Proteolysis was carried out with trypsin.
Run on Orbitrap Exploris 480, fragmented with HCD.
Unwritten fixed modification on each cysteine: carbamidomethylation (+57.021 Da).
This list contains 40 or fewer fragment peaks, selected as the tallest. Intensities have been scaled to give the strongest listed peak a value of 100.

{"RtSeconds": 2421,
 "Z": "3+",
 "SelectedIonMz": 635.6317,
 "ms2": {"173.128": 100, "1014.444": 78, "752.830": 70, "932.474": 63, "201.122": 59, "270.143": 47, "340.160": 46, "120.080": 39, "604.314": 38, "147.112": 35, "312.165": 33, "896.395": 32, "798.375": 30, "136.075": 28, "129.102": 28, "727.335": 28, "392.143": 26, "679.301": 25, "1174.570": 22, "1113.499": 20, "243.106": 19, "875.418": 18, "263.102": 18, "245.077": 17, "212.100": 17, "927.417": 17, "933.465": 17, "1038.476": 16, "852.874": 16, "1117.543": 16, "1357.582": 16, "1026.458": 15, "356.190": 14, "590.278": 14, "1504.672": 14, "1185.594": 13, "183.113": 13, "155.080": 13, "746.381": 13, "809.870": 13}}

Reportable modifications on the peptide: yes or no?
No modifications to list.

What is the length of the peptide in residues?
Its length is 18 residues.

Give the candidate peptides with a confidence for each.
ISSIFDEVSEAHDDAAAK
Match confidence: very high, 99%

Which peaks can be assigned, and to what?
y1 147.112, y6 590.278, y7 727.335, y8 798.375, y9 927.417, y10 1014.444, y11 1113.499, y13 1357.582, y13^2 679.301, y14 1504.672, y14^2 752.830, y16^2 852.874, y17^2 896.395, b2 201.122, y1-H2O 129.102, b2-H2O 183.113, b3-H2O 270.143, a2 173.128, int(DE) 245.077, int(FD) 263.102, int(FDE) 392.143, imm. F 120.080

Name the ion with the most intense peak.
m/z 173.128 is labelled a2, which refers to the first 2 residues (IS), charge 1+, minus CO.